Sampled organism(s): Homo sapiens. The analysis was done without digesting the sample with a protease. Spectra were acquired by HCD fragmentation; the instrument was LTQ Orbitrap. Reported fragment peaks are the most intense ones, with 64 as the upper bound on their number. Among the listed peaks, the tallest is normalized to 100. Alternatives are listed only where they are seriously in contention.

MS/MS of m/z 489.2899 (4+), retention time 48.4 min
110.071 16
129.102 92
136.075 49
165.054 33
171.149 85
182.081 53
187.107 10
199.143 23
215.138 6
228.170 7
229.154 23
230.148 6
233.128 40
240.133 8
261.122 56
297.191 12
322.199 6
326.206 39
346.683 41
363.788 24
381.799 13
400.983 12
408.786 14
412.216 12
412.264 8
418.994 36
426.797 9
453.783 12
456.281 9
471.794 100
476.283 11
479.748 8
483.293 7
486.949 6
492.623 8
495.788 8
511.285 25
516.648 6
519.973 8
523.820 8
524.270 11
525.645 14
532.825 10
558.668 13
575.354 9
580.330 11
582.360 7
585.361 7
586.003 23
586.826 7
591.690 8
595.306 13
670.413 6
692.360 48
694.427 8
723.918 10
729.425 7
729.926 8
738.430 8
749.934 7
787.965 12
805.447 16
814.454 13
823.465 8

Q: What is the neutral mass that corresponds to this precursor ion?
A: Multiplying (m/z − 1.00728) by 4 gives a neutral mass of 1953.130 Da.

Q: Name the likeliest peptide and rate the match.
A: VVKEITIHTKLPAKDVY
Est. probability: 0.99

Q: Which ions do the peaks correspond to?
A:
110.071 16 imm(H)
129.102 92 ?
136.075 49 imm(Y)
165.054 33 ?
171.149 85 a2
182.081 53 y1
187.107 10 ?
199.143 23 b2
215.138 6 ?
228.170 7 ?
229.154 23 ?
230.148 6 ?
233.128 40 ?
240.133 8 ?
261.122 56 ?
297.191 12 internal PAK
322.199 6 ?
326.206 39 ?
346.683 41 y6++
363.788 24 ?
381.799 13 ?
400.983 12 ?
408.786 14 ?
412.216 12 internal PAKD
412.264 8 ?
418.994 36 ?
426.797 9 ?
453.783 12 ?
456.281 9 b4
471.794 100 ?
476.283 11 ?
479.748 8 ?
483.293 7 ?
486.949 6 ?
492.623 8 ?
495.788 8 ?
511.285 25 internal PAKDV
516.648 6 ?
519.973 8 ?
523.820 8 ?
524.270 11 y4
525.645 14 ?
532.825 10 ?
558.668 13 b15+++
575.354 9 b10++
580.330 11 ?
582.360 7 ?
585.361 7 ?
586.003 23 y15+++
586.826 7 ?
591.690 8 b16+++
595.306 13 y5
670.413 6 b6
692.360 48 y6
694.427 8 ?
723.918 10 ?
729.425 7 ?
729.926 8 ?
738.430 8 ?
749.934 7 y13++
787.965 12 ?
805.447 16 y7
814.454 13 y14++
823.465 8 ?

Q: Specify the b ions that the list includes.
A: b2, b4, b6, b10, b15 and b16.

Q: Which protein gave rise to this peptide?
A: Podocalyxin (PODXL, O00592), residues 409 to 425.

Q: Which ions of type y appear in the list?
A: y1, y4, y5, y6, y7, y13, y14 and y15.

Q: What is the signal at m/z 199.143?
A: m/z 199.143 is labelled b2, which refers to the first 2 residues (VV), charge 1+.